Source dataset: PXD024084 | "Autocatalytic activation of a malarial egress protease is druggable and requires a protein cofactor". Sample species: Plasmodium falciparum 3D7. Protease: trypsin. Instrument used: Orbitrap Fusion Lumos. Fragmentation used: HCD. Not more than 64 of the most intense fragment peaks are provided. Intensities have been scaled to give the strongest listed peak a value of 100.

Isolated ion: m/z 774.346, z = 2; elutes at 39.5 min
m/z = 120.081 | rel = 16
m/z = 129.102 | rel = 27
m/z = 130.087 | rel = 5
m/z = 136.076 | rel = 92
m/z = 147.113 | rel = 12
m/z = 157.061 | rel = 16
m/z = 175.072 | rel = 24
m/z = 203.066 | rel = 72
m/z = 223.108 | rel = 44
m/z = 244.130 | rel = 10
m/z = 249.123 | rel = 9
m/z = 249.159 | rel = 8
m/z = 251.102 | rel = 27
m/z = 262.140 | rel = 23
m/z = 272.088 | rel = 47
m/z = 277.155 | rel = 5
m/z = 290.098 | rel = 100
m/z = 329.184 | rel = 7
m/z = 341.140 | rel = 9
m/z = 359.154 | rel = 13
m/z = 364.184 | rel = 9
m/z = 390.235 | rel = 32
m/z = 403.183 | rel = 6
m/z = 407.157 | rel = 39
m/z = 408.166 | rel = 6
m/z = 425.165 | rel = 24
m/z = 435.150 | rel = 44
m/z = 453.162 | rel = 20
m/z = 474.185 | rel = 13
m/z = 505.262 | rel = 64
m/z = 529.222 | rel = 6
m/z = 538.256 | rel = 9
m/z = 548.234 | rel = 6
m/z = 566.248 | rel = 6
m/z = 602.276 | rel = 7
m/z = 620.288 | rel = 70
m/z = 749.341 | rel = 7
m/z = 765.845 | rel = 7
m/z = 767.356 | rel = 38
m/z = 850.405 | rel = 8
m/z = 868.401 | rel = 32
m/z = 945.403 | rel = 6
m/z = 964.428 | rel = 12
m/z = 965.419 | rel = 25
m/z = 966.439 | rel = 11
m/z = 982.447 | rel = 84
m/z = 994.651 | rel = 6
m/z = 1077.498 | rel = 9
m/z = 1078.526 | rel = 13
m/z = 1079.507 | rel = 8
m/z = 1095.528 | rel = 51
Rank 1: SDSYLNTFN[Deamidated]DKDK
ID confidence: 0.99
Molecular formula: C66H98N16O27
Intensity explained: 86%
Backbone bonds with an ion: 11 of 12
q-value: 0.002
Species: Plasmodium falciparum
Measured neutral mass: 1546.677 Da
Peak assignments: 290.10: b_3 | 136.08: Y immonium | 982.45: y_8 | 203.07: b_2 | 620.29: y_5 | 505.26: y_4 | 1095.53: y_9 | 272.09: b_3-H2O | 223.11: int SY-CO | 435.15: b_4-H2O | 767.36: y_6 | 390.24: y_3 | 868.40: y_7 | 251.10: int SY | 129.10: y_1-H2O | 965.42: y_8-NH3 | 175.07: a_2 | 425.17: a_4 | 262.14: y_2 | 453.16: b_4 | 120.08: F immonium | 474.19: int N[Deamidated]DKD | 359.15: int N[Deamidated]DK | 147.11: y_1 | 964.43: y_8-H2O | 244.13: y_2-H2O | 249.12: int TF | 249.16: int YL-CO | 749.34: y_6-H2O | 602.28: y_5-H2O | 329.18: int LNT | 566.25: b_5 | 548.23: b_5-H2O | 277.16: int YL | 130.09: y_1-NH3